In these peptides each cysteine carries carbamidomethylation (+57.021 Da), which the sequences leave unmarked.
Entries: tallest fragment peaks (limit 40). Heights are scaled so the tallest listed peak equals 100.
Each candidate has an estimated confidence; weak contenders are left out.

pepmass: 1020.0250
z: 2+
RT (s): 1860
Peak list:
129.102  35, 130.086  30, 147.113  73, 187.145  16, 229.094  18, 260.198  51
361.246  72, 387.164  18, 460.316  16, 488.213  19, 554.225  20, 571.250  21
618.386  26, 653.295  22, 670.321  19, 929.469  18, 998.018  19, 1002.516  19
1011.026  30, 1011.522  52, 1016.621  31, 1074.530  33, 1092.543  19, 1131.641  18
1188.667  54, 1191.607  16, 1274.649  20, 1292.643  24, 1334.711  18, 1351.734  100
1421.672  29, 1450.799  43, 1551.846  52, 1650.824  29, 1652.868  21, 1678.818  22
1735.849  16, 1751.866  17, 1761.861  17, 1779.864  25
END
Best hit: GTNNTTVYGN[+0.9840]RIEGTVTIK - 0.99
Error: +1.2 ppm
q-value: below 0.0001
Measured neutral mass: 2038.035 Da
Fragment annotation:
1351.734 → y12
147.113 → y1
361.246 → y3
1188.667 → y11
1011.522 → parent-NH3 2+
1551.846 → y14
260.198 → y2
1450.799 → y13
129.102 → y1-H2O
1016.621 → y9
130.086 → y1-NH3
1011.026 → parent-H2O 2+
1421.672 → b13
1650.824 → a16
618.386 → y6
1779.864 → b17
1292.643 → b12
1678.818 → b16
571.250 → b6-H2O
488.213 → b5
670.321 → b7-H2O
1334.711 → y12-NH3
229.094 → int. NN
387.164 → b4
1131.641 → y10
1751.866 → a17
1761.861 → b17-H2O
460.316 → y4

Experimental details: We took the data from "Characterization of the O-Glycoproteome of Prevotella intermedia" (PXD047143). The sample was taken from Prevotella intermedia ATCC 25611 = DSM 20706. Sample conditions: strain: ATCC 25611. Proteins were cut into peptides with trypsin. Acquired on Orbitrap Fusion Lumos.